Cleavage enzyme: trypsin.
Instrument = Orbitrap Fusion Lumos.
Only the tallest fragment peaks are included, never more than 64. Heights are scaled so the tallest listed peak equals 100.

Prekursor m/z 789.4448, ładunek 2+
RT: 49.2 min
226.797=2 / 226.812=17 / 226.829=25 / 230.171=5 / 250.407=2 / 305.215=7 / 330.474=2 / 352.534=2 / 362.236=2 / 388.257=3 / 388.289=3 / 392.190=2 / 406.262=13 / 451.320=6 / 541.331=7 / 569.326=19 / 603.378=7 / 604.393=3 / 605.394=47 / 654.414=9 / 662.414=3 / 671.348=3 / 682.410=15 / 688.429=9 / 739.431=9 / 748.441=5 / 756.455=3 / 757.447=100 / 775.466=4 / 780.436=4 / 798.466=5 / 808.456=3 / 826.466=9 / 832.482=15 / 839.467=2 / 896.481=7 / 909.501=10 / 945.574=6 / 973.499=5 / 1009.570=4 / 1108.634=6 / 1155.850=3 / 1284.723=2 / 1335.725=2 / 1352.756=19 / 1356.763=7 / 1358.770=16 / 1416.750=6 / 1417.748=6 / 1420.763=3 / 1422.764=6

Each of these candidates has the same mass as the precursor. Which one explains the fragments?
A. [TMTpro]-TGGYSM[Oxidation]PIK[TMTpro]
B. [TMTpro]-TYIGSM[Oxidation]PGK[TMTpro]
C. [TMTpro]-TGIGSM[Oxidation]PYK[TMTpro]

B = [TMTpro]-TYIGSM[Oxidation]PGK[TMTpro]. Count the b and y ions that match: 2 for A, 11 for B and 2 for C.

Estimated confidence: 99%
Explained peaks: 305.215 whole tag; 406.262 b1; 451.320 y1; 541.331 a2; 569.326 b2; 605.394 y3; 654.414 a3; 682.410 b3; 688.429 y4-CH4SO; 739.431 b4; 757.447 precursor-CH4SO++; 775.466 y5-CH4SO; 780.436 precursor-H2O++; 798.466 a5; 808.456 b5-H2O; 826.466 b5; 832.482 y6-CH4SO; 839.467 y5; 896.481 y6; 909.501 b6-CH4SO; 945.574 y7-CH4SO; 973.499 b6; 1009.570 y7; 1108.634 y8-CH4SO